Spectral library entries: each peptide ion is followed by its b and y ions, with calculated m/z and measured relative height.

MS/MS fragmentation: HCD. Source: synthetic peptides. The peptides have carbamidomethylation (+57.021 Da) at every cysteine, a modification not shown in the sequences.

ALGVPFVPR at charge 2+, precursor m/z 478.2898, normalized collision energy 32
175.119 1 y1
185.128 19 b2
242.150 37 b3
272.172 5 y2
308.184 14 y5 2+
341.218 3 b4
357.719 1 y6 2+
371.240 3 y3
438.271 1 b5
518.309 5 y4
585.340 1 b6
615.361 100 y5
714.430 1 y6
771.451 19 y7
884.535 1 y8

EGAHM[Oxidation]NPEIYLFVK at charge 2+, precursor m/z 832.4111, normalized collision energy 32
147.113 92 y1
246.181 94 y2
377.153 52 b7 2+
393.250 74 y3
395.167 63 b4
498.216 72 b9 2+
506.334 46 y4
542.203 17 b5
579.748 73 b10 2+
656.246 23 b6
669.397 44 y5
703.860 56 y11 2+
782.481 16 y6
995.425 67 b9
1008.576 100 y8
1122.619 89 y9
1158.488 76 b10
1271.573 50 b11

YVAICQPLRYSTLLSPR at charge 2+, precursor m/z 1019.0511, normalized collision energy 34
175.119 83 y1
263.139 76 b2
272.172 44 y2
334.176 100 b3
359.204 21 y3
447.260 17 b4
472.288 23 y4
651.880 27 y11 2+
936.515 34 y8
1678.899 16 b14
1765.931 30 b15

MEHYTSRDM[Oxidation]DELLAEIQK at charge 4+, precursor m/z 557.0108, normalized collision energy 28
147.113 9 y1
275.171 4 y2
294.671 4 y5 2+
351.213 3 y6 2+
388.255 9 y3
428.166 2 b10 3+
471.180 2 b11 3+
517.298 14 y4
588.335 53 y5
641.745 18 b10 2+
701.419 21 y6
706.266 100 b11 2+
762.808 59 b12 2+
819.350 5 b13 2+
854.869 2 b14 2+
1411.525 2 b11

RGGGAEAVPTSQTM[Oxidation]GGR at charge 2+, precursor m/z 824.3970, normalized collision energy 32
175.119 18 y1
289.162 10 y3
399.210 6 b5
528.253 39 b6
599.290 16 b7
698.358 100 b8
896.458 12 b10
950.436 23 y9
983.490 11 b11
1111.549 17 b12
1120.542 14 y11
1212.597 11 b13
1491.686 8 y16

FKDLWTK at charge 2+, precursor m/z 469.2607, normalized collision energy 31
147.113 24 y1
248.160 21 y2
276.171 14 b2
391.198 6 b3
395.727 32 y6 2+
434.240 15 y3
504.282 2 b4
547.324 14 y4
662.351 100 y5
790.446 26 y6

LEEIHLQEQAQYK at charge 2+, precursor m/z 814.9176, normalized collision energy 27
147.113 18 y1
243.134 38 b2
310.176 51 y2
372.177 69 b3
438.235 16 y3
485.261 16 b4
509.272 20 y4
560.785 10 b9 2+
572.791 93 y9 2+
596.304 8 b10 2+
622.320 60 b5
629.333 55 y10 2+
637.330 21 y5
660.333 10 b11 2+
693.854 57 y11 2+
735.404 43 b6
741.865 9 b12 2+
758.376 24 y12 2+
766.373 29 y6
863.462 25 b7
894.432 67 y7
992.505 20 b8
1007.516 89 y8
1120.563 17 b9
1144.575 100 y9
1191.600 29 b10
1257.659 14 y10
1319.659 38 b11
1386.701 9 y11
1482.722 13 b12